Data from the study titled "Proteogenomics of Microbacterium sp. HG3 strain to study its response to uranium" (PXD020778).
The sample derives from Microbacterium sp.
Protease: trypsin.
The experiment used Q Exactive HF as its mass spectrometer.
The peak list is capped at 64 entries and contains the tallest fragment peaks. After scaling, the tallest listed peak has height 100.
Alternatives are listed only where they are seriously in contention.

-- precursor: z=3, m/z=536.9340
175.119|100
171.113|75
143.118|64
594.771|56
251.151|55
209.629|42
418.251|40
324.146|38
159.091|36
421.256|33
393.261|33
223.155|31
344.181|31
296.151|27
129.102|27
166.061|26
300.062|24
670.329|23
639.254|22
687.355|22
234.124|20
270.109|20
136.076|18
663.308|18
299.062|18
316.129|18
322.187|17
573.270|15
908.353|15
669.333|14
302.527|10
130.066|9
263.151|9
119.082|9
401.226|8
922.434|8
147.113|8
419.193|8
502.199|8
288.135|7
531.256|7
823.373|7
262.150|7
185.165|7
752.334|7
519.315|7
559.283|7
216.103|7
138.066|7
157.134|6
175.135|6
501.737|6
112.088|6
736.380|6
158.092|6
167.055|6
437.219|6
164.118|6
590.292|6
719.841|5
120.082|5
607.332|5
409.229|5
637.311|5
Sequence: VALHWEGEPGDSRR
Match confidence: 99%
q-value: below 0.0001; Neutral mass: 1607.780 Da; Residues whose order the peaks leave open: V1-A2, G7-E8, G10-D11, S12-R13
Assigned peaks:
112.088	imm. R-NH3
143.118	a2+
158.092	y1-NH3+
159.091	imm. W
171.113	b2+
175.119	y1+
209.629	y3++
223.155	int(LH-CO)
251.151	int(LH)
270.109	int(PGD)
288.135	int(WE-CO)
296.151	int(HW-CO)
316.129	int(WE)
322.187	int(ALH)
324.146	int(HW)
344.181	y6++
393.261	a4+
401.226	y3-NH3+
418.251	y3+
421.256	b4+
437.219	y8++
501.737	y9++
531.256	parent-NH3+++
573.270	y5-NH3+
590.292	y5+
594.771	y10++
607.332	b5+
663.308	y11++
669.333	y6-H2O+
670.329	y6-NH3+
687.355	y6+
719.841	y12++
736.380	b6+
922.434	b8+